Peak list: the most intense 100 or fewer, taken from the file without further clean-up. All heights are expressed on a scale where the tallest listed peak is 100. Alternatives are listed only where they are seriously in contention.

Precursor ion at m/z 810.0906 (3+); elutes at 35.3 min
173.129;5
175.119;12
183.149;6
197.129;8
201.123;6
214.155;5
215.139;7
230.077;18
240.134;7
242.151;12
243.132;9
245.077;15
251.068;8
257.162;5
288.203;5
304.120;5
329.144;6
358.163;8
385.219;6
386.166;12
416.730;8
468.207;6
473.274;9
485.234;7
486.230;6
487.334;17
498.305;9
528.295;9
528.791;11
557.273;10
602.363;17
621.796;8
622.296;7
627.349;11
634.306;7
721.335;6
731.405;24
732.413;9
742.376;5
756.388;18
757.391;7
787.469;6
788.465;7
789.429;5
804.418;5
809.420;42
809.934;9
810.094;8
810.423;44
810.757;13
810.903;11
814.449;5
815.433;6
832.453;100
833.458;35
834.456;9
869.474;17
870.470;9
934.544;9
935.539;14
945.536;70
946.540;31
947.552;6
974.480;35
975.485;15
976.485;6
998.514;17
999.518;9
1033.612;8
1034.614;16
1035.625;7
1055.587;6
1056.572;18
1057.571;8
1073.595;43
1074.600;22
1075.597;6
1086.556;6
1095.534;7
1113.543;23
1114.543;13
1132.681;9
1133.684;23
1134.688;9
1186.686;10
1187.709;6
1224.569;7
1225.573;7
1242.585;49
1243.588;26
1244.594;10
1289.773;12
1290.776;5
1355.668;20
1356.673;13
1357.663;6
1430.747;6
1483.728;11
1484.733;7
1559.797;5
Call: KQQIEELEDELQITEDAKLR (99%)
Mods: none | Calculated monoisotopic mass: 2427.2493 Da | Neutral mass: 2427.250 Da | Residues the ladder does not order: K1-Q2, A17-K18
Annotation:
- 175.119: y1
- 197.129: internal IT-H2O
- 214.155: internal QI-CO
- 215.139: internal IT
- 240.134: b2-NH3
- 242.151: internal QI
- 243.132: internal IE
- 245.077: internal ED
- 257.162: b2
- 288.203: y2
- 358.163: internal LED
- 385.219: b3
- 416.730: y7++
- 473.274: y8++
- 487.334: y4
- 498.305: b4
- 528.295: y9-H2O++
- 528.791: y9-NH3++
- 557.273: b9++
- 602.363: y5
- 621.796: b10++
- 622.296: b10++ M+1
- 627.349: b5
- 731.405: y6
- 732.413: y6 M+1
- 742.376: b12++
- 756.388: b6
- 757.391: b6 M+1
- 804.418: prec-NH3+++
- 810.094: prec+++
- 814.449: y7-H2O
- 815.433: y7-NH3
- 832.453: y7
- 833.458: y7 M+1
- 834.456: y7 M+2
- 869.474: b7
- 870.470: b7 M+1
- 945.536: y8
- 946.540: y8 M+1
- 998.514: b8
- 999.518: b8 M+1
- 1055.587: y9-H2O
- 1056.572: y9-NH3
- 1057.571: y9-NH3 M+1
- 1073.595: y9
- 1074.600: y9 M+1
- 1075.597: y9 M+2
- 1086.556: y18++
- 1095.534: b9-H2O
- 1113.543: b9
- 1114.543: b9 M+1
- 1186.686: y10
- 1224.569: b10-H2O
- 1225.573: b10-H2O M+1
- 1242.585: b10
- 1243.588: b10 M+1
- 1244.594: b10 M+2
- 1355.668: b11
- 1356.673: b11 M+1
- 1430.747: y12
- 1483.728: b12
- 1484.733: b12 M+1
- 1559.797: y13

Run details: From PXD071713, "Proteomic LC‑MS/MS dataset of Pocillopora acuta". Organism of origin: Pocillopora acuta. Digest: trypsin. Instrument: Q Exactive HF, HCD.